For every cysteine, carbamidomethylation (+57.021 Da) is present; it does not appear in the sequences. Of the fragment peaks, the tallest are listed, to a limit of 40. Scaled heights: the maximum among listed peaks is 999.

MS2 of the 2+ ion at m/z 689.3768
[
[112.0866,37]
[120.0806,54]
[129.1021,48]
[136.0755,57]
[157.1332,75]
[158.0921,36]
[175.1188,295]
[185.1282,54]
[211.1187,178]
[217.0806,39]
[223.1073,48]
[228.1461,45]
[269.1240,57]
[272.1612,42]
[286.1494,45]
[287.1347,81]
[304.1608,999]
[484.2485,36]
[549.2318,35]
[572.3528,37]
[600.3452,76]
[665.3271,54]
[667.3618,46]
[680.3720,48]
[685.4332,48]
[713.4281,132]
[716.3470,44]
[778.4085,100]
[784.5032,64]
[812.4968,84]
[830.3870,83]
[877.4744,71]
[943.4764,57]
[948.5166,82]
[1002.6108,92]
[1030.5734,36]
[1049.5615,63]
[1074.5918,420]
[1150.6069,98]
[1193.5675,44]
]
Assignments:
ion	m/z
immonium R-17	112.0866
immonium F	120.0806
y(1)-17	158.0921
y(1)	175.1188
b(2)-17	211.1187
b(2)	228.1461
TAV internal	272.1612
y(2)-18	286.1494
y(2)-17	287.1347
y(2)	304.1608
b(5)-17	484.2485
y(4)-17	549.2318
a(6)	572.3528
b(6)	600.3452
y(5)	665.3271
precursor-18^2+	680.3720
a(7)	685.4332
b(7)	713.4281
y(6)	778.4085
a(8)	784.5032
b(8)	812.4968
y(7)	877.4744
y(8)	948.5166
y(9)	1049.5615
b(10)	1074.5918
y(10)	1150.6069
Top hit: ARTTAVLVFDER
How sure: 0.99
PTMs: none | Molecular formula: C60H100N18O19 | Theoretical neutral mass: 1376.7412 Da | Matched intensity: 81% | Bond coverage: 9 of 11 | Precursor neutral mass: 1376.739 Da | Order not fixed by the main ion series: A1-R2, F9-D10

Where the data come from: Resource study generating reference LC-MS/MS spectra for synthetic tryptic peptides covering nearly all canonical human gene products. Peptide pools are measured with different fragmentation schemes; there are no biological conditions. Experimental condition: run type: standard. Method used for fragmentation: HCD. Source: synthetic peptides.